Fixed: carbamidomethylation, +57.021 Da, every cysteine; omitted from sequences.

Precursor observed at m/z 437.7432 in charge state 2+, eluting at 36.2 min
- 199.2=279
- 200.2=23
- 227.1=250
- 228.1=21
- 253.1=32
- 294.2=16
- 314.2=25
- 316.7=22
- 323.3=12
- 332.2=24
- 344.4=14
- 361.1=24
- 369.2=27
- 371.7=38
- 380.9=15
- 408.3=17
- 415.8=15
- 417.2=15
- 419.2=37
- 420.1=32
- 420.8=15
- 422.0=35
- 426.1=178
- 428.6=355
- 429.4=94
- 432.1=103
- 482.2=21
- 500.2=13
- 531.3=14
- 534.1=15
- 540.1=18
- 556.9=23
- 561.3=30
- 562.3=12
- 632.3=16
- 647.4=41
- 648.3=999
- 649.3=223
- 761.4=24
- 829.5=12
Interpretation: IISEAWR
Confidence: 98%
Modifications: none
Calculated monoisotopic mass: 873.4709 Da
Mass error: +1.1 ppm
From protein: Lambda-crystallin homolog (CRYL1, Q9Y2S2)
Protein's organism: Homo sapiens
Neutral mass: 873.472 Da
Termini: one end was not made by the enzyme
Residues whose order the peaks leave open: W6-R7
Fragment assignments:
361.1 → y2
432.1 → y3
561.3 → y4
648.3 → y5
761.4 → y6
227.1 → b2
314.2 → b3
199.2 → a2
428.6 → precursor-H2O^2
562.3 → y4 13C
649.3 → y5 13C

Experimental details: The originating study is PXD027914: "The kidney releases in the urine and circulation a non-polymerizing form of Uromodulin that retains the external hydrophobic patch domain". The sample was obtained from Homo sapiens. Sample details: method: Orbitrap Fusion Lumos, trypsin digest, CID. Proteins were digested with trypsin. MS/MS fragmentation: CID. The fragment scans are low resolution (about ±0.5 m/z).